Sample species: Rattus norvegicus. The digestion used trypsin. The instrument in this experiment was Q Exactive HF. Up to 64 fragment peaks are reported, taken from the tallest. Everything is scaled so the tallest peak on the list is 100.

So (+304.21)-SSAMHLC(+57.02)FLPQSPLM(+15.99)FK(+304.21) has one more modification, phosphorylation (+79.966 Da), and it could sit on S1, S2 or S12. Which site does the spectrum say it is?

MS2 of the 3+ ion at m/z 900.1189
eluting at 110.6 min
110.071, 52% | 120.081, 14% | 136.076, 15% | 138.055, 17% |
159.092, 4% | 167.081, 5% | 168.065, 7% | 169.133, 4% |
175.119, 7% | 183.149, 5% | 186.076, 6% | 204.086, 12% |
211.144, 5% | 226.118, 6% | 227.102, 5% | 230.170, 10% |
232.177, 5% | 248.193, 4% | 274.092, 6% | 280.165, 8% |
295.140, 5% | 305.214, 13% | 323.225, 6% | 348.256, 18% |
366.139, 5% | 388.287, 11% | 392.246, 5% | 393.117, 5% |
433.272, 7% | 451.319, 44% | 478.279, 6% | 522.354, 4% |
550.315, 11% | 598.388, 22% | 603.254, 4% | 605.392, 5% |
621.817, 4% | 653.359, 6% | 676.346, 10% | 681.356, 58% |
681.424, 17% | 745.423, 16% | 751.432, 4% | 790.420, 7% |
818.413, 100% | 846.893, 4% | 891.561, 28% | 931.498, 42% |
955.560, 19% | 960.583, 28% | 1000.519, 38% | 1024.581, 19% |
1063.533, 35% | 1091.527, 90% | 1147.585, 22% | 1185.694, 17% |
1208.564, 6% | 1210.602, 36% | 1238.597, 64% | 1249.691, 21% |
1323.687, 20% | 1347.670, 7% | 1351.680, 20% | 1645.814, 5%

Modified at S12: (+304.21)-SSAMHLC(+57.02)FLPQS(+79.97)PLM(+15.99)FK(+304.21). It is S12, and not S2, that fits b5 at 818.413, b7 at 1091.527 and b8 at 1238.597. The evidence from b5 at 818.413, b7 at 1091.527 and b8 at 1238.597 fits S12 and not S1.

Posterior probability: 99%
Annotated peaks: 110.071 immonium H; 120.081 immonium F; 183.149 LP-CO internal; 211.144 LP internal; 226.118 PQ internal; 305.214 cleaved tag; 392.246 b1; 393.117 PQS(+79.97) internal; 451.319 y1; 478.279 y5^2; 550.315 b3; 598.388 y2; 603.254 PQS(+79.97)PL internal; 653.359 a4; 676.346 b9^2; 681.356 b4; 681.424 y3-CH4SO; 745.423 y3; 790.420 a5; 818.413 b5; 891.561 y5-CH4SO; 931.498 b6; 955.560 y5; 1024.581 y6-H3PO4; 1063.533 a7; 1091.527 b7; 1210.602 a8; 1238.597 b8; 1249.691 y8-H3PO4; 1323.687 a9; 1347.670 y8; 1351.680 b9; 1645.814 b12-H3PO4